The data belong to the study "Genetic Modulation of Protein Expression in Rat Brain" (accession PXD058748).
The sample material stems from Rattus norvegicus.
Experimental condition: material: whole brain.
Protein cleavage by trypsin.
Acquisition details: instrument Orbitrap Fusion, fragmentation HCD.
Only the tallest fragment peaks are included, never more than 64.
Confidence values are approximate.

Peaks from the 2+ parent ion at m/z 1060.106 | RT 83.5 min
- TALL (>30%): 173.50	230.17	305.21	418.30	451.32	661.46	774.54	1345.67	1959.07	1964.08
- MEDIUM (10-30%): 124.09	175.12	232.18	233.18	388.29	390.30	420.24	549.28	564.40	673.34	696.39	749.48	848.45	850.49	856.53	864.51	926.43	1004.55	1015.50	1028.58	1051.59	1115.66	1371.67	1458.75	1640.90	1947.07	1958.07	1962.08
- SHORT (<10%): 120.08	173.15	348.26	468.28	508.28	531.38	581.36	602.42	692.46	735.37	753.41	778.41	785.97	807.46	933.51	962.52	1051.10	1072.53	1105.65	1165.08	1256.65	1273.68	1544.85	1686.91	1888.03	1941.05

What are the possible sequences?
[TMTpro]-DEWLRPEDLPIK[TMTpro] (99%)

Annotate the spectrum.
305.21 -> whole tag, 420.24 -> b1, 451.32 -> y1, 549.28 -> b2, 564.40 -> y2, 661.46 -> y3, 673.34 -> b8^2, 735.37 -> b3, 774.54 -> y4, 778.41 -> b10^2, 785.97 -> y10^2, 848.45 -> b4, 850.49 -> y11^2, 1004.55 -> b5, 1051.10 -> precursor-H2O^2, 1051.59 -> precursor-NH3^2, 1115.66 -> y7, 1345.67 -> b8, 1458.75 -> b9

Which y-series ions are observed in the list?
y1, y2, y3, y4, y7, y10 and y11.

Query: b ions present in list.
b1, b2, b3, b4, b5, b8, b9 and b10.